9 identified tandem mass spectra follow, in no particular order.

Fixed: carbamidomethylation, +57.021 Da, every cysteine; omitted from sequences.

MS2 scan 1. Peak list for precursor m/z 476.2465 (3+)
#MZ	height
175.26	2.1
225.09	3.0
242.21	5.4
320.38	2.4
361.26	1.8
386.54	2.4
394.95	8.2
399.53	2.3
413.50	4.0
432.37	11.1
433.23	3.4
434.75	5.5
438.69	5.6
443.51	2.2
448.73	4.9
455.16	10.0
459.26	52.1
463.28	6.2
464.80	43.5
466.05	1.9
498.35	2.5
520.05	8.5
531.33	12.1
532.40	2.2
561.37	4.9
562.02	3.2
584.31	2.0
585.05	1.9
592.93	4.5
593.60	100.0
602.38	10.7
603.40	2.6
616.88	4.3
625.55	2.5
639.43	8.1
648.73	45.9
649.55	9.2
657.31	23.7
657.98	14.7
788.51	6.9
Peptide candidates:
1. IQM(ox)LHWAVQER, almost certain
Chemical formula: C63H99N19O17S
Intensity explained: 51%
Precursor neutral mass: 1425.718 Da
Identified fragments:
175.26: y1
242.21: b2
320.38: b5^2
361.26: a3
394.95: y6^2
413.50: b6^2
432.37: y3
433.23: y3+i
448.73: b7^2
463.28: y7^2
498.35: b8^2
520.05: y8^2
531.33: y4
532.40: y4+i
593.60: y9^2
602.38: y5
603.40: y5+i
639.43: b5
657.31: y10^2
788.51: y6

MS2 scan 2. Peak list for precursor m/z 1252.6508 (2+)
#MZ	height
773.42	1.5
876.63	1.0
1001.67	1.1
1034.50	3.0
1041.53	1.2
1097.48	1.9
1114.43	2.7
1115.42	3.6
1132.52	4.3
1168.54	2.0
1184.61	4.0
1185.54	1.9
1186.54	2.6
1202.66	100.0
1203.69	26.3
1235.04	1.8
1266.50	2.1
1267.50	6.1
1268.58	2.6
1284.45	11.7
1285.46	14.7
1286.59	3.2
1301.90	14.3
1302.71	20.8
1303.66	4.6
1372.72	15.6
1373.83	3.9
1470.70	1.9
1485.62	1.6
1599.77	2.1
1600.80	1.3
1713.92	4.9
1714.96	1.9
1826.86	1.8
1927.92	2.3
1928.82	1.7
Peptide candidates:
1. TCDSITLNNIAVPAGTTLDLSSLK, highly likely
Chemical formula: C106H182N28O39S
Intensity explained: 80%
Precursor neutral mass: 2503.287 Da
Identified fragments:
1034.50: y10
1114.43: b10-H2O
1115.42: b10-NH3
1132.52: b10
1184.61: y12-H2O
1186.54: b11-NH3
1202.66: y12
1284.45: b12-H2O or y13-NH3
1285.46: b12-NH3
1286.59: b12-NH3+i
1301.90: y13
1302.71: b12
1303.66: b12+i
1372.72: y14
1373.83: y14+i
1470.70: b14
1599.77: y16
1713.92: y17
1714.96: y17+i
1927.92: y19
1928.82: y19+i

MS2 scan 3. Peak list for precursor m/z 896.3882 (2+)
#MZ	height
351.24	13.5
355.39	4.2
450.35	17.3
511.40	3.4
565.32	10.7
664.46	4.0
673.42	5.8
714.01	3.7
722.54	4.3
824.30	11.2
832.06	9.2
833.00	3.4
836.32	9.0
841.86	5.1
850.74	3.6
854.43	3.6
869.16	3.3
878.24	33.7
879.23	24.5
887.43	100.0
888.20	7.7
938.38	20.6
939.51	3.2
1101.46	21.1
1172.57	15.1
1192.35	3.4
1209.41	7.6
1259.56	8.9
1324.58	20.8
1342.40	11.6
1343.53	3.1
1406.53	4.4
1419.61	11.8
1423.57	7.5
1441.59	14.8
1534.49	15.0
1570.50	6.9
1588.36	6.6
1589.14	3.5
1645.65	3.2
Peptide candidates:
1. EKDCSAYNCVDVFGK, almost certain
Chemical formula: C75H114N20O27S2
Intensity explained: 75%
Precursor neutral mass: 1790.762 Da
Identified fragments:
351.24: y3
450.35: y4
565.32: y5
664.46: y6
673.42: b6-H2O
824.30: y7
832.06: y14^2
836.32: b7-H2O
854.43: b7
887.43: precursor-H2O^2
938.38: y8
939.51: y8+i
1101.46: y9
1172.57: y10
1209.41: b10-H2O
1259.56: y11
1324.58: b11-H2O
1342.40: b11
1343.53: b11+i
1419.61: y12
1423.57: b12-H2O
1441.59: b12
1534.49: y13
1570.50: b13-H2O

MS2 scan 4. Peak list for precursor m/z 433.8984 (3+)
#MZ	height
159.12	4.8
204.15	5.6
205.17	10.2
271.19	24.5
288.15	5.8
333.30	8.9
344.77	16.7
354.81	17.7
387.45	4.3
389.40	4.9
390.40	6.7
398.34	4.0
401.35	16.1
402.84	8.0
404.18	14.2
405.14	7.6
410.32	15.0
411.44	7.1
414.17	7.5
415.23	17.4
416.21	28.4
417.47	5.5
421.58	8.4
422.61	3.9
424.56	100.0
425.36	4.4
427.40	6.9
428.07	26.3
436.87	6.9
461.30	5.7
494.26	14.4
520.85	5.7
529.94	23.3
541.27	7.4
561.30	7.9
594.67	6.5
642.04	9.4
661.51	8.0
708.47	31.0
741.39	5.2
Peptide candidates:
1. QLADALFHAGTR, almost certain
Chemical formula: C57H90N18O17
Intensity explained: 29%
Precursor neutral mass: 1298.673 Da
Identified fragments:
271.19: y5^2
333.30: y3
344.77: y6^2
401.35: y7^2
404.18: y4
410.32: b4-H2O
436.87: y8^2
494.26: y9^2
529.94: y10^2
541.27: y5
741.39: b7-H2O

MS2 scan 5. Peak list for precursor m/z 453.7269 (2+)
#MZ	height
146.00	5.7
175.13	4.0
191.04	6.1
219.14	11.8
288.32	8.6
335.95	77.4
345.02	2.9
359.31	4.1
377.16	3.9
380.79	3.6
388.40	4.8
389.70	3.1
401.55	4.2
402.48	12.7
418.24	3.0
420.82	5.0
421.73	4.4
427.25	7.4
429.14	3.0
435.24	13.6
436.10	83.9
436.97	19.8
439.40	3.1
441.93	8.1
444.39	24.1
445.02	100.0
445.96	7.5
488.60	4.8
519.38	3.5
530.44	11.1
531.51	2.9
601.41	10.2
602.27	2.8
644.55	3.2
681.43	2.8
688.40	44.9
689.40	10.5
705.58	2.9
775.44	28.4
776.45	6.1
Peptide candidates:
1. MSSAQNLR, almost certain
Chemical formula: C35H63N13O13S
Intensity explained: 60%
Precursor neutral mass: 905.439 Da
Identified fragments:
175.13: y1
219.14: b2
288.32: y2
335.95: y6-H2O^2
359.31: b4-H2O
377.16: b4
388.40: y7^2
402.48: y3
445.02: precursor-H2O^2
530.44: y4
531.51: y4+i
601.41: y5
688.40: y6
689.40: y6+i
775.44: y7
776.45: y7+i

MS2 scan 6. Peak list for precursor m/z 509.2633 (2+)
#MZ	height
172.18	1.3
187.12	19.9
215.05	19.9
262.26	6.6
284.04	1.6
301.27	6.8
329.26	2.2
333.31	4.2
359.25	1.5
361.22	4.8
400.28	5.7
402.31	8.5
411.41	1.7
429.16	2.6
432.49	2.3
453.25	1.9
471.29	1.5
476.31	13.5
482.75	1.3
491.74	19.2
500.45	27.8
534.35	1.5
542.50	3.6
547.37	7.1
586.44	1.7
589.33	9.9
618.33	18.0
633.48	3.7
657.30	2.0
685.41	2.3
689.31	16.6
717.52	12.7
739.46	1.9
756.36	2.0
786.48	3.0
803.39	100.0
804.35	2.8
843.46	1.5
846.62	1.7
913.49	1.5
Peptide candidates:
1. TLNAADVGEK, almost certain
Chemical formula: C42H72N12O17
Intensity explained: 71%
Precursor neutral mass: 1016.512 Da
Identified fragments:
187.12: a2
215.05: b2
301.27: a3
329.26: b3
333.31: y3
400.28: b4
402.31: y8^2
432.49: y4
500.45: precursor-H2O^2
547.37: y5
618.33: y6
685.41: b7
689.31: y7
786.48: y8-NH3
803.39: y8
804.35: y8+i

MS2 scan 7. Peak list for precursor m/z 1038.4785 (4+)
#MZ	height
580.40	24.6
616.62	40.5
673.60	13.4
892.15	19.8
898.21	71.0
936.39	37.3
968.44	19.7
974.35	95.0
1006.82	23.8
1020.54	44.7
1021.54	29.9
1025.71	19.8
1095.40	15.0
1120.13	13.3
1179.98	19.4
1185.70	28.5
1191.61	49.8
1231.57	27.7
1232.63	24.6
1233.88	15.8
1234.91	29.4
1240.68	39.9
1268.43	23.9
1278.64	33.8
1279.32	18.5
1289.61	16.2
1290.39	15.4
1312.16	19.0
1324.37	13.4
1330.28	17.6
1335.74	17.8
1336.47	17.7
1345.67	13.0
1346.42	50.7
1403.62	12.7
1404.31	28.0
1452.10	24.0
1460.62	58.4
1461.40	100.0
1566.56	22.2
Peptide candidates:
1. KPVGGLFTGTGAEQDACYHQACDNIDNPNPETLFTNAK, highly likely
Chemical formula: C177H268N50O62S2
Intensity explained: 61%
Precursor neutral mass: 4149.885 Da
Identified fragments:
580.40: y5
616.62: y11^2
673.60: y12^2
898.21: b25^3 or y23^3
936.39: b26^3
974.35: b27^3
1006.82: b28^3
1020.54: y9
1021.54: y9+i
1095.40: b21^2
1120.13: b31^3
1191.61: b33^3
1231.57: y11 or y21^2
1240.68: b34^3
1289.61: b24^2
1335.74: b37^3 or y37-H2O^3
1345.67: y12
1346.42: b25^2
1403.62: b26^2
1452.10: b27-NH3^2 or b27-H2O^2
1460.62: y13 or b27^2
1566.56: b29^2

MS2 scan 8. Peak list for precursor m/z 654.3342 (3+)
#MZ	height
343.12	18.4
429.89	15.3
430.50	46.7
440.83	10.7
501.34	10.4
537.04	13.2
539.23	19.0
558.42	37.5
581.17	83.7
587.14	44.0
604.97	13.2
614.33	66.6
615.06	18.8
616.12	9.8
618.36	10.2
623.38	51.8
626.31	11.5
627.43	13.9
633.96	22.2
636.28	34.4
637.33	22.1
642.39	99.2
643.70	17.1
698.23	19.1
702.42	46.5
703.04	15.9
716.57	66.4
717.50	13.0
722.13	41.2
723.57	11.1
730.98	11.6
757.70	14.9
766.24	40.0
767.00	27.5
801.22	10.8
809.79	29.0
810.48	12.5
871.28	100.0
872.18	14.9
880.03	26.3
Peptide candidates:
1. TTPETDLICTLGTGASPVK, highly likely
Chemical formula: C83H141N21O31S
Intensity explained: 41%
Precursor neutral mass: 1959.981 Da
Identified fragments:
343.12: y3
430.50: y4
501.34: y5
558.42: y6
614.33: b11-H2O^2
623.38: b11^2
702.42: b13^2
716.57: y14^2 or y8
722.13: b14-H2O^2
730.98: b14^2
766.24: b15^2
809.79: b16^2
880.03: y17^2

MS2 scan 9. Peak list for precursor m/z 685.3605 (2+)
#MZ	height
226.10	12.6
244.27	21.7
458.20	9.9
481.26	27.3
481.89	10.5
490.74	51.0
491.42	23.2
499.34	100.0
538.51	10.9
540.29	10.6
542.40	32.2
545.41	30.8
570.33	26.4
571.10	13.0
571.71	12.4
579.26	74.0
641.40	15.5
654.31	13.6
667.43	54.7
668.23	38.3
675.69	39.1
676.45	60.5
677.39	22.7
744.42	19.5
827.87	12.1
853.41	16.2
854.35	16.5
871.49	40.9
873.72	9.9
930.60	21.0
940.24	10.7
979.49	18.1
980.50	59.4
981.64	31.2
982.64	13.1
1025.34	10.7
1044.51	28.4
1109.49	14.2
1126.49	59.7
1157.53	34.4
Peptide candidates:
1. VIINGENMPGTPK, almost certain
Chemical formula: C59H100N16O19S
Intensity explained: 49%
Precursor neutral mass: 1368.706 Da
Identified fragments:
226.10: y2-H2O
244.27: y2
481.26: y5-H2O
499.34: y5
570.33: y11-H2O^2
579.26: y11^2
676.45: precursor-H2O^2
744.42: y7
853.41: b8-H2O
871.49: b8
930.60: y9
1044.51: y10
1109.49: b11-NH3
1126.49: b11
1157.53: y11

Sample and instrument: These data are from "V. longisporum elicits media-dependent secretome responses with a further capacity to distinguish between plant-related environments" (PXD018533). Material from Verticillium longisporum was analysed. Conditions of this sample: strain: Vl43; material: culture supernatant (exoproteome); medium: simulated xylem medium; time: 4 days in test medium after 4 days pre-culture. Enzymatic digestion was performed using trypsin. The mass spectrometer used was LTQ Orbitrap Velos, with CID as the fragmentation method. Fragment tolerance: 0.5 m/z.